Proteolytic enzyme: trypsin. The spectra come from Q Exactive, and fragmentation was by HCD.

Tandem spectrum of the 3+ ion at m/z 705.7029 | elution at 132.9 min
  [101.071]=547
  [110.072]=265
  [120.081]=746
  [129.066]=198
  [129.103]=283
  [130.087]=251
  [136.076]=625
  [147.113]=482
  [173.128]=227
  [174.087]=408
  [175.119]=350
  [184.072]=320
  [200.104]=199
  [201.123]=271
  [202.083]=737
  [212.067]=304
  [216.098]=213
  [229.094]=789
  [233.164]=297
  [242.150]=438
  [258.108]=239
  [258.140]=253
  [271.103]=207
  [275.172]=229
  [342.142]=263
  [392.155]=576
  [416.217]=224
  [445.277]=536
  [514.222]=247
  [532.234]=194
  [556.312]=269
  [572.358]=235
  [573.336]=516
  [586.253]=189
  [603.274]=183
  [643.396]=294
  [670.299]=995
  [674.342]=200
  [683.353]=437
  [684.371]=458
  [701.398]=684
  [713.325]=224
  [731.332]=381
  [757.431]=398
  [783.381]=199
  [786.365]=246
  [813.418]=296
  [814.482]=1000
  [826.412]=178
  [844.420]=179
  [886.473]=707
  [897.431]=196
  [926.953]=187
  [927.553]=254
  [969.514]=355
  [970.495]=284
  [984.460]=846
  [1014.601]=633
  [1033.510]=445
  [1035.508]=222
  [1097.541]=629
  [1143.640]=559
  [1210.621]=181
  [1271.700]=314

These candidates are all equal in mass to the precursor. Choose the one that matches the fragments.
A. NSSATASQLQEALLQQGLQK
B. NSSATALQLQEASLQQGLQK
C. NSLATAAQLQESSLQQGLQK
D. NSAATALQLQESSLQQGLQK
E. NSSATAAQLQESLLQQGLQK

E. Matches (b and y ions) = 9 for A, 9 for B, 7 for C, 8 for D and 14 for E.

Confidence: 99%
Fragment assignments: {"immonium Q": 101.07, "y1-H2O": 129.10, "y1-NH3": 130.09, "y1": 147.11, "internal SL-CO": 173.13, "a2": 174.09, "b2-H2O": 184.07, "internal AQ": 200.10, "internal SL": 201.12, "b2": 202.08, "internal QL": 242.15, "internal QE": 258.11, "b3-H2O": 271.10, "y2": 275.17, "b4-H2O": 342.14, "y4": 445.28, "b6-H2O": 514.22, "b6": 532.23, "y5-NH3": 556.31, "y5": 573.34, "b7-NH3": 586.25, "b7": 603.27, "y6-NH3": 684.37, "y6": 701.40, "b8-H2O": 713.33, "b8": 731.33, "y7": 814.48, "b9-H2O": 826.41, "b9": 844.42, "y9": 1014.60, "y10": 1143.64, "y11": 1271.70}